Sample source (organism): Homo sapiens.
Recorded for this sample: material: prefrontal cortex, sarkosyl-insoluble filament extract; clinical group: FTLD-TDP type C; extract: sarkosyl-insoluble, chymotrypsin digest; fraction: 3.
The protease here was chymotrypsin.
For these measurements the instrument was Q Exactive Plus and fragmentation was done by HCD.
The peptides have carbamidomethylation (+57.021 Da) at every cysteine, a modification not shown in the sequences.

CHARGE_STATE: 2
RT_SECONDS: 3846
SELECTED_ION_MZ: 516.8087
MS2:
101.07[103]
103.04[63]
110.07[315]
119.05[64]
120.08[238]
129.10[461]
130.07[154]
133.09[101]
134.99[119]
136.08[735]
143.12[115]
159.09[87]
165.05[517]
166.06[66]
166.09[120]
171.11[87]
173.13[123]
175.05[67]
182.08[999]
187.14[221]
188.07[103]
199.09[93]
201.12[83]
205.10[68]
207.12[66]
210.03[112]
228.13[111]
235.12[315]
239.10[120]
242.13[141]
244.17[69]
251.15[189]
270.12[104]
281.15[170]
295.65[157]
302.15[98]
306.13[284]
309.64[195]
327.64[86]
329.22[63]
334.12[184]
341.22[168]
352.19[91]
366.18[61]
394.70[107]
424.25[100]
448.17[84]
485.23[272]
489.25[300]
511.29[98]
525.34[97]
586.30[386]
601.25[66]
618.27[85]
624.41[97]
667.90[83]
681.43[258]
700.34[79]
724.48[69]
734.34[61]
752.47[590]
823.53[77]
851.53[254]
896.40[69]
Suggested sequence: KLSPVVGAVY
Match confidence: very strong
Not ruled out: -
Modifications: none
Error: +1.3 ppm
Intensity explained: 34%
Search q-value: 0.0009
From protein: RNA binding protein fox-1 homolog 2 (RBFOX2, O43251)
Protein positions: 214-223
Protein's organism: Homo sapiens
Observed mass: 1031.603 Da
Residues the ladder does not order: K1-S3, P4-V5
Peak identities:
- 182.08: y1
- 281.15: y2
- 352.19: y3
- 329.22: b3
- 525.34: b5
- 624.41: b6
- 681.43: b7
- 341.22: b7²⁺
- 752.47: b8
- 851.53: b9
- 724.48: a8
- 228.13: int. VGA
- 424.25: int. PVVGA
- 136.08: Imm-Y
Probable co-eluting peptide: M[Oxidation]WNPHLGY/2 at m/z 517.23, with y2 239.10, b2 334.12, b3 448.17, y4 489.25, y5 586.30, y6 700.34